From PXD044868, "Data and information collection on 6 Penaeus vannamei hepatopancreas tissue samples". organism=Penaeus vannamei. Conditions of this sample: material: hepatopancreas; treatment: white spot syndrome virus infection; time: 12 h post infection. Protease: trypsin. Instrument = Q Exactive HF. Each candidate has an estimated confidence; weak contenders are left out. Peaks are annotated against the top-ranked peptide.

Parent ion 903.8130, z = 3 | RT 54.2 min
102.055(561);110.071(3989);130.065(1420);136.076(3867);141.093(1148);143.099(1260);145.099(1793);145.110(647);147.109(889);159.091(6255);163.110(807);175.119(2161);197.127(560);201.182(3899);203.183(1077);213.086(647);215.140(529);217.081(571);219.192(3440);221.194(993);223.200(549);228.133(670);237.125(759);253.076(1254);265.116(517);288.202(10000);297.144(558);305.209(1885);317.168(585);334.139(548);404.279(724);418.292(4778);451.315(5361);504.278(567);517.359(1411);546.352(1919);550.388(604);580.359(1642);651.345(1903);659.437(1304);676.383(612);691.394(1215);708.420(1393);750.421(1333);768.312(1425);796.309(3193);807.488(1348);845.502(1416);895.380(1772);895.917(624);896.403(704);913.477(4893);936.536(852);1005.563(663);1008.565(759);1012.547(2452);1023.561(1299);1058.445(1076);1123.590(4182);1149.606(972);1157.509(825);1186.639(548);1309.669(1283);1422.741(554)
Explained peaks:
mz,ion
102.055,imm(E)
136.076,imm(Y)
159.091,imm(W)
418.292,b1
451.315,y1
546.352,b2
580.359,y2
659.437,b3
691.394,y3-NH3
708.420,y3
807.488,y4
845.502,b5
936.536,y5
1005.563,y6-H2O
1008.565,b6
1023.561,y6
1123.590,b7
1186.639,y7
1309.669,b8
1422.741,b9
Peptide: (itraq8)-LQLGEYDWLTYSEVQEK(itraq8)
Chance of being right: 99%
Matched intensity: 38%; Bond coverage: 15 of 16; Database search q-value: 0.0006; Precursor neutral mass: 2708.417 Da; Stretches of unproven order: G4-E5